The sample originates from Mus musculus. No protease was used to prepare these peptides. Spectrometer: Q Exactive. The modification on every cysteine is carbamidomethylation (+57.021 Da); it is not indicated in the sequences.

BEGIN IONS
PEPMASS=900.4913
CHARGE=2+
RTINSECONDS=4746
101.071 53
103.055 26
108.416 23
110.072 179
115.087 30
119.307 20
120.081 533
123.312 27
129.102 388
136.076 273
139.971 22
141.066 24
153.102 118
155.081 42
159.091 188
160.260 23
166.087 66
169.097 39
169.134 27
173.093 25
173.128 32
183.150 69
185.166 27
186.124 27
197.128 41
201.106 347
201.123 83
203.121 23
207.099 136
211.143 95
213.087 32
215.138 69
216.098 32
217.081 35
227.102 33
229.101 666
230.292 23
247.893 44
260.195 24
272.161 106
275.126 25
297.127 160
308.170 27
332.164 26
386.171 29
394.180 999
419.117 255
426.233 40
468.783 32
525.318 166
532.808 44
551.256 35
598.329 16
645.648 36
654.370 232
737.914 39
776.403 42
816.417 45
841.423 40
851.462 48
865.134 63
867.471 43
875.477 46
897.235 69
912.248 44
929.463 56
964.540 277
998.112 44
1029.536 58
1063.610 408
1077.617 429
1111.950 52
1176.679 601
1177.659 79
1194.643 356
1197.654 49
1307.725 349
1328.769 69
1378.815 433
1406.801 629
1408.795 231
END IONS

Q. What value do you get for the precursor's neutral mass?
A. The calculation (m/z − 1.00728) × 2 returns 1798.968 Da.

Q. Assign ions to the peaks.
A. 394.180 [y3] | 229.101 [PM internal] | 1406.801 [b13] | 1176.679 [b11] | 120.081 [immonium F] | 1378.815 [a13] | 1077.617 [b10] | 1307.725 [b12] | 201.106 [PM-CO internal] | 964.540 [b9] | 654.370 [b12++] | 297.127 [y2] | 211.143 [b2] | 183.150 [a2] | 166.087 [y1] | 155.081 [GP internal] | 197.128 [VP internal] | 169.134 [VP-CO internal]

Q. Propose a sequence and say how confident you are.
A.
1) LPIGRGPLCLVMVPMF (0.98)

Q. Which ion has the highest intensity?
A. The identity of the m/z 394.180 peak is y3: the last 3 residues (PMF), charge 1+.